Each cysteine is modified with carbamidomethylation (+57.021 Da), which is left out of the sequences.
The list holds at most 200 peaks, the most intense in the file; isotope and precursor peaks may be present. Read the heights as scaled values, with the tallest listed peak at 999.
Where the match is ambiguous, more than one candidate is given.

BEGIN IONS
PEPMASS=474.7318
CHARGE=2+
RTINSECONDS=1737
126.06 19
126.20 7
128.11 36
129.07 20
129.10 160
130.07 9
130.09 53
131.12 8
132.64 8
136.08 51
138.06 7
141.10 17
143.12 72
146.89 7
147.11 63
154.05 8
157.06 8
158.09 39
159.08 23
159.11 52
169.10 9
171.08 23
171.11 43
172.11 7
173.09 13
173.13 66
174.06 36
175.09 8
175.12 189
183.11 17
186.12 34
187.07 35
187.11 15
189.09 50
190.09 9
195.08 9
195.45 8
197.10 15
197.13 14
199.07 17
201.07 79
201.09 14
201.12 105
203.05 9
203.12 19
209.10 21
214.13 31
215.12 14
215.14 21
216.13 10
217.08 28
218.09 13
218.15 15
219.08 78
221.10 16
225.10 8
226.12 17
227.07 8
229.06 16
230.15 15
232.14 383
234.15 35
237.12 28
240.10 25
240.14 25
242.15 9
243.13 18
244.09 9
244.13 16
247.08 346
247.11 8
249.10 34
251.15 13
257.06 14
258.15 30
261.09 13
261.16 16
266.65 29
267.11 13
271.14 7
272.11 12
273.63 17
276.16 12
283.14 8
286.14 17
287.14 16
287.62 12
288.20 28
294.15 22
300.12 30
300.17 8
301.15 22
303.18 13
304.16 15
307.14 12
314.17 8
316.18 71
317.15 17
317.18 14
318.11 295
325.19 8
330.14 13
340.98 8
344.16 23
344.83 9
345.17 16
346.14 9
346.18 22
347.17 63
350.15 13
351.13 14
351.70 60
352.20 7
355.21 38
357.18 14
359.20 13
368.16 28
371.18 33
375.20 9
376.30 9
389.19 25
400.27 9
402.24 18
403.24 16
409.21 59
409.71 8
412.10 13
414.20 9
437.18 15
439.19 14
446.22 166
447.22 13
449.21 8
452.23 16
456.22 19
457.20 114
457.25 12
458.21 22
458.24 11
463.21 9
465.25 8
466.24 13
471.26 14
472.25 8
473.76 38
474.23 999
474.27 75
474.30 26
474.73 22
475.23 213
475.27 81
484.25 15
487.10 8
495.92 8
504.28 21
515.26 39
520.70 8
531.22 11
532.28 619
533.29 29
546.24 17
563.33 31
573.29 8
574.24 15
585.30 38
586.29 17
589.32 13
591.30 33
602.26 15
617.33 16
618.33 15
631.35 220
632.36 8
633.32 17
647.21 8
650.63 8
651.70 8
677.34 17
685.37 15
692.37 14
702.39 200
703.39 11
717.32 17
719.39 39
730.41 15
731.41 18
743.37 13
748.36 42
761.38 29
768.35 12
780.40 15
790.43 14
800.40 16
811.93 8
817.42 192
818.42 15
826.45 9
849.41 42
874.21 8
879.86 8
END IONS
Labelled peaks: 532.28 y5, 232.14 y2, 247.08 b2, 318.11 b3, 631.35 y6, 702.39 y7, 817.42 y8, 175.12 y1, 219.08 a2, 143.12 AV-CO internal, 316.18 y6^2+, 347.17 y3, 351.70 y7^2+, 409.21 y8^2+, 171.11 AV internal, 158.09 y1-NH3, 515.26 y5-NH3, 187.07 DA internal, 186.12 GK internal, 214.13 y2-H2O, 266.65 y5^2+, 533.29 y5 M+1, 159.08 DA-CO internal, 301.15 GKD internal, 474.73 parent^2+, 286.14 DAV internal, 717.32 b7, 229.06 b2-H2O, 244.13 KD internal, 800.40 y8-NH3, 685.37 y7-NH3, 818.42 y8 M+1, 215.12 y2-NH3, 330.14 y3-NH3, 457.25 y4-H2O, 703.39 y7 M+1, 458.24 y4-NH3, 216.13 KD-CO internal, 632.36 y6 M+1, 409.71 y8^2+ M+1, 352.20 y7^2+ M+1
First choice: MDAVGKDGR
Reliability: confident
Mods: none | Monoisotopic mass: 947.4495 Da | Precursor error: -0.4 ppm | Taxon: Homo sapiens | Residues whose order the peaks leave open: G5-K6

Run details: The sample under study is from Homo sapiens. Conditions of this sample: clinical group: histologically normal; time: fetal; material: liver; extract: basic reversed-phase peptide fractionation; method: basic reversed-phase fractionation, LTQ Orbitrap Elite; fraction: 02. Ions fragmented via HCD.